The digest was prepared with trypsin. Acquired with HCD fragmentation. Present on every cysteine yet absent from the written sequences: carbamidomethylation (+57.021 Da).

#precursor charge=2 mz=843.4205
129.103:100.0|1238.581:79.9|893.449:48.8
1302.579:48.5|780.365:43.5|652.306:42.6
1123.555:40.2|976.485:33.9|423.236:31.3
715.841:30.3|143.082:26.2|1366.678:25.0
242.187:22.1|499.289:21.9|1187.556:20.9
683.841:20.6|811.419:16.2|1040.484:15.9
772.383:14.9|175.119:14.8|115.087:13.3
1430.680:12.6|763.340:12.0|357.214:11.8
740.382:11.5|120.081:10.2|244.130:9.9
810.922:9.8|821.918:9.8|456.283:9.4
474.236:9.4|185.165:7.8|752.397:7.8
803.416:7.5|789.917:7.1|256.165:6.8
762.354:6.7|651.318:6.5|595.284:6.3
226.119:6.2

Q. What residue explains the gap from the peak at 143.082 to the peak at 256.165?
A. Gap 113.083: leucine or isoleucine (L/I), residue mass 113.084.

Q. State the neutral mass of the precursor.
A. 1684.826 Da; that is (m/z − 1.00728) times 2.

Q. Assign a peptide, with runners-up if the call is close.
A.
1) [Carbamyl]-VIKDFM[Oxidation]IQGGDFTR - 90%

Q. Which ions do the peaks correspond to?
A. a1 (115.09), imm(F) (120.08), b1 (143.08), y1 (175.12), int IK (242.19), int KD (244.13), b2 (256.17), int IKD (357.21), y3 (423.24), b4 (499.29), y5 (595.28), y6 (652.31), y12-CH4SO++ (683.84), y12++ (715.84), y13-CH4SO++ (740.38), y7-H2O (762.35), y7-NH3 (763.34), y13++ (772.38), y7 (780.37), prec-CH4SO++ (811.42), y8 (893.45), y9-CH4SO (976.49), y9 (1040.48), y10-CH4SO (1123.56), y10 (1187.56), y11-CH4SO (1238.58), y11 (1302.58), y12-CH4SO (1366.68), y12 (1430.68)

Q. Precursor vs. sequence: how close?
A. m/z (calc) = 843.4194; error = +1.3 ppm.

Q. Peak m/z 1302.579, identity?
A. The ion at m/z 1302.579 is y11, corresponding to the last 11 residues (DFMIQGGDFTR), charge 1+.